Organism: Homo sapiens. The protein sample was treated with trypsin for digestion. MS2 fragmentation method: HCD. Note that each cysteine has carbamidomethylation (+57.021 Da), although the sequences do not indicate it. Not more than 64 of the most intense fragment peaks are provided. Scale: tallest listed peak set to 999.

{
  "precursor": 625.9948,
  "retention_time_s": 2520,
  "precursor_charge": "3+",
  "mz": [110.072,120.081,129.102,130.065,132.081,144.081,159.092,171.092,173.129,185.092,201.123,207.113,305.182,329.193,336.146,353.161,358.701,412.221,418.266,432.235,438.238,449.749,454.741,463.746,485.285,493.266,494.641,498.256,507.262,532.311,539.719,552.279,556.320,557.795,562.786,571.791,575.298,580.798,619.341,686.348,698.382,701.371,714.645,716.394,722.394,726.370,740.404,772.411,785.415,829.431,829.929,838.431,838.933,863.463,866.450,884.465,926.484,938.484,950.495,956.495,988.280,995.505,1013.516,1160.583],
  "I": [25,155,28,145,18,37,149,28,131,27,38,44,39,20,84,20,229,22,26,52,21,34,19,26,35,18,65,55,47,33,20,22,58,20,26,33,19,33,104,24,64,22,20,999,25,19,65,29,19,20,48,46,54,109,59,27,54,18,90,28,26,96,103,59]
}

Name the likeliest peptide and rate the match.
SLQRAPSWSFPSNLGTK
Assignment confidence: 0.99

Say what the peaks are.
y(7) = 716.394, y(7)++ = 358.701, imm(F) = 120.081, imm(W) = 159.092, a(2) = 173.129, y(8) = 863.463, y(6) = 619.341, b(9) = 1013.516, b(9)-H2O = 995.505, y(9) = 950.495, b(7) = 740.404, y(7)-H2O = 698.382, b(10) = 1160.583, b(5) = 556.320, b(9)-H2O++ = 498.256, y(15)++ 13C = 838.933, b(8) = 926.484, y(8)++ = 432.235, b(9)++ = 507.262, y(15)++ = 838.431, y(3) = 305.182, b(2) = 201.123, b(4) = 485.285, y(5) = 532.311, b(10)++ = 580.798, b(10)-H2O++ = 571.791, y(1)-H2O = 129.102, internal PS = 185.092, y(4) = 418.266, b(8)++ = 463.746, b(7)-H2O = 722.394, internal PSNL = 412.221, y(15)-H2O++ = 829.431, b(8)-H2O++ = 454.741, precursor++ = 938.484

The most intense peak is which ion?
For m/z 716.394, the assignment is y(7): the last 7 residues (PSNLGTK), charge 1+.